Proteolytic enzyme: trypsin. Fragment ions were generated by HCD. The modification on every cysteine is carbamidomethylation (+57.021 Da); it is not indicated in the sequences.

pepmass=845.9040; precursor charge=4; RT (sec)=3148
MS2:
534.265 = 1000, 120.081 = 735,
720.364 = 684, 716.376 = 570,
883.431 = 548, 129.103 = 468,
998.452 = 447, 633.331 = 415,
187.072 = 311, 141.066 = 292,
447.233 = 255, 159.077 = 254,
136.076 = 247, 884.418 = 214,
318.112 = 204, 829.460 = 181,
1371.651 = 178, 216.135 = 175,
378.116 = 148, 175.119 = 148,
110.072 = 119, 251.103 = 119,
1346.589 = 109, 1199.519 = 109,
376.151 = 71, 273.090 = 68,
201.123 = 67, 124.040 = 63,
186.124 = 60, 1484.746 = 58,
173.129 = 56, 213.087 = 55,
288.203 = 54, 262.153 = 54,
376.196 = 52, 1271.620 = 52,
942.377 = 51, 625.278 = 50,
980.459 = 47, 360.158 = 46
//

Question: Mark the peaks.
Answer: 175.12: y1; 262.15: y2; 376.20: y3; 447.23: y4; 534.27: y5; 633.33: y6; 720.36: y7; 883.43: y8; 998.45: y9; 1371.65: y13; 1484.75: y14; 187.07: b2; 318.11: b3; 942.38: b8; 1199.52: b11; 1346.59: b12; 980.46: y9-H2O; 159.08: a2; 173.13: int SL-CO; 186.12: int GK; 201.12: int SL; 216.14: int SK; 251.10: int YS; 360.16: int MDL; 378.12: int MMD; 110.07: H immonium; 120.08: F immonium; 136.08: Y immonium

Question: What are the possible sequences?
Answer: GEMMDLQHGSLFFSTSKITSGKDYSVSANSR (confidence 0.99)

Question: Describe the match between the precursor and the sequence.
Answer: Calculated m/z 845.9026 implies an error of +1.7 ppm.

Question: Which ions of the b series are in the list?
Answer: b2, b3, b8, b11 and b12.

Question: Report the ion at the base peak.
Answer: m/z 534.265 is due to y5, that is, the last 5 residues (SANSR), charge 1+.

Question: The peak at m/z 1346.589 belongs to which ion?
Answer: Identity of m/z 1346.589: b12 - the first 12 residues (GEMMDLQHGSLF), charge 1+.